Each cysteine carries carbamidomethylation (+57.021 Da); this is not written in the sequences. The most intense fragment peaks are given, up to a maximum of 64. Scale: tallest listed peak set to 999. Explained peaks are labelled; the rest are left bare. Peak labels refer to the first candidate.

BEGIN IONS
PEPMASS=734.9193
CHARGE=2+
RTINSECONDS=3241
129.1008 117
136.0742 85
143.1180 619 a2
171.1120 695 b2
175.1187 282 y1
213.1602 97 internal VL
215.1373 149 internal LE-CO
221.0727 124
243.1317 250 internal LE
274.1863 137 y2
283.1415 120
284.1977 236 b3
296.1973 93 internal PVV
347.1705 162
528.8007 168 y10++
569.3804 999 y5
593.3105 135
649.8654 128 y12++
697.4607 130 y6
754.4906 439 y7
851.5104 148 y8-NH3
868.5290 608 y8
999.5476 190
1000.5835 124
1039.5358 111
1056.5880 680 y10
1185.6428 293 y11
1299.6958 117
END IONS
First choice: AVLEGMNGKPVVVR
Posterior probability: 0.99
Mods: none
Elemental formula: C64H113N19O18S
Theoretical neutral mass: 1467.8232 Da
Precursor mass error: +0.6 ppm
Bond coverage: 9 of 13
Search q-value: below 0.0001
Taxon: Streptococcus pneumoniae

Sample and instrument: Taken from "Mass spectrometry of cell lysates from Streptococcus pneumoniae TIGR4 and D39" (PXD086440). Organisms in this study: Streptococcus pneumoniae TIGR4 and Streptococcus pneumoniae D39. The protease used was trypsin. The peptides were measured on Q Exactive HF.